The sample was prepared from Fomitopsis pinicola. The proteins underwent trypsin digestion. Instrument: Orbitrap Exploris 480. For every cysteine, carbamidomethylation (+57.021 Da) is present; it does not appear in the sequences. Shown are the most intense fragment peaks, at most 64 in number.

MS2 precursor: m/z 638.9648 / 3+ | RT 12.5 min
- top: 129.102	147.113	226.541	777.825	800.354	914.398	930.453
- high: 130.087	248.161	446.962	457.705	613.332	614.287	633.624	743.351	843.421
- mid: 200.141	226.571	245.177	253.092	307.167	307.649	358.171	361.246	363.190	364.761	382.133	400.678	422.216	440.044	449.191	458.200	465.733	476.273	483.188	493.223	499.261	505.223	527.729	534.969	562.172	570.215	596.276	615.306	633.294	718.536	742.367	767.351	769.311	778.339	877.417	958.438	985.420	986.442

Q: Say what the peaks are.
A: 129.102 (y1-H2O), 130.087 (y1-NH3), 147.113 (y1), 248.161 (y2), 253.092 (int HD), 307.167 (y5 2+), 307.649 (b6 2+), 361.246 (y3), 382.133 (int EHD), 400.678 (b8 2+), 422.216 (y7 2+), 449.191 (b9-NH3 2+), 457.705 (b9 2+), 465.733 (y8 2+), 476.273 (y4), 483.188 (int TEHD), 493.223 (b10 2+), 499.261 (b5), 527.729 (b11-H2O 2+), 596.276 (b6-H2O), 613.332 (y5), 614.287 (b6), 633.294 (precursor-NH3 3+), 633.624 (precursor-NH3 3+ isotope), 742.367 (y6), 769.311 (b15-NH3 2+), 777.825 (b15 2+), 800.354 (b8), 843.421 (y7), 914.398 (b9), 930.453 (y8)

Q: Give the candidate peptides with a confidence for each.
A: IGRGDDEGNASTEHDITK
Match confidence: 99%
Also possible: none

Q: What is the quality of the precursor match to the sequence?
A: The deviation from the calculated m/z of 638.9644 is +0.6 ppm.

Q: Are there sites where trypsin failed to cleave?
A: The sequence shows 1: after R3.